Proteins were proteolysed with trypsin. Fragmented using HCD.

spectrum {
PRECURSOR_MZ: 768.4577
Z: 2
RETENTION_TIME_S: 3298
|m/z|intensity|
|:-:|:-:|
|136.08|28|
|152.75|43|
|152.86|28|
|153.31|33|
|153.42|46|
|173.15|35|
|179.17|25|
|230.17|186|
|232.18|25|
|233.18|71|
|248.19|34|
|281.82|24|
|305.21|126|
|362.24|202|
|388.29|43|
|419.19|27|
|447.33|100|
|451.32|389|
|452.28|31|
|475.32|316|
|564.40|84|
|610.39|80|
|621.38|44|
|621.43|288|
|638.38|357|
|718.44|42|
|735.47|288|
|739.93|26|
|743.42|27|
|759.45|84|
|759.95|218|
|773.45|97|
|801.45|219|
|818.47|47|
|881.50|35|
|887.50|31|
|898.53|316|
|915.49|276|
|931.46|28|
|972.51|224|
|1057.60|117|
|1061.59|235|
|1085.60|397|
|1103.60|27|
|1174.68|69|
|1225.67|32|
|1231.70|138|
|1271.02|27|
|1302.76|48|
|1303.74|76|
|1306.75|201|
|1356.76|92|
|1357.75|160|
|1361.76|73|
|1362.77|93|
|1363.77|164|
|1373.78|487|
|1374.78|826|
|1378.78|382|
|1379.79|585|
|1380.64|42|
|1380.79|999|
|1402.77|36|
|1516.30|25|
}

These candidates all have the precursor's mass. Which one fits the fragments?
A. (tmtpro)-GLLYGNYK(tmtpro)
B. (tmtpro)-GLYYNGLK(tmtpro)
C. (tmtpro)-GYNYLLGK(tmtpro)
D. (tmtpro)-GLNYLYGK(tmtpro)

Option B.

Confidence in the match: 99%
Peak annotations:
136.08 immonium Y
305.21 whole tag
362.24 b1+
447.33 a2+
451.32 y1+
475.32 b2+
564.40 y2+
610.39 a3+
621.43 y3+
638.38 b3+
718.44 y4-NH3+
735.47 y4+
759.45 precursor-H2O++
759.95 precursor-NH3++
773.45 a4+
801.45 b4+
881.50 y5-NH3+
887.50 a5+
898.53 y5+
915.49 b5+
972.51 b6+
1057.60 a7+
1061.59 y6+
1085.60 b7+
1174.68 y7+